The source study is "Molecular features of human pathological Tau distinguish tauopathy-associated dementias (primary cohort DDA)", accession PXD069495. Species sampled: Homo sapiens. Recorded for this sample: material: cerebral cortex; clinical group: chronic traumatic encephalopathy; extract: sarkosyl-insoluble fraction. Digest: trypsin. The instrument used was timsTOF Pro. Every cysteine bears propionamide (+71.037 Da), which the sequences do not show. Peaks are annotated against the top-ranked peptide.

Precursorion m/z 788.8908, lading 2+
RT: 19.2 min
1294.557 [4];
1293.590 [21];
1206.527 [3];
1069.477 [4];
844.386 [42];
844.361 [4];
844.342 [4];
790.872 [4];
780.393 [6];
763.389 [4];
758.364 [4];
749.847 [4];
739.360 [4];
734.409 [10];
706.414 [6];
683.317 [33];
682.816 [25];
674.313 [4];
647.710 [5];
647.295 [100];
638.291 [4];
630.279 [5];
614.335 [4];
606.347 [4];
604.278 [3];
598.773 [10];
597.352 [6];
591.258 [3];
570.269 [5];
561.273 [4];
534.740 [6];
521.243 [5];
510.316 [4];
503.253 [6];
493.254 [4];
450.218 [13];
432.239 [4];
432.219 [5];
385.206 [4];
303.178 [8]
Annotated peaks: 303.178 = y3 +GAR, 432.219 = y4 +E, 561.273 = y5 +E, 844.386 = y8 +PGE, 534.740 = y10++ +SH, 570.269 = y11++ +A, 598.773 = y12++ +G, 1293.590 = y13 +P, 647.295 = y13++, 682.816 = y14++ +A, 739.360 = y15++ +L, 638.291 = y13-H2O++, 674.313 = y14-NH3++, 780.393 = prec-NH3++, 683.317 = y14++ 13C
Hits:
1. VLAPGASHPGEEEGAR 0.99
PTMs: none
Mass error: +1.8 ppm
Share of listed intensity explained: 70%
Bond coverage: 10 of 15
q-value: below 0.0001
Protein's organism: Homo sapiens
Precursor neutral mass: 1575.767 Da
Stretches of unproven order: S7-H8, P9-E11, G14-R16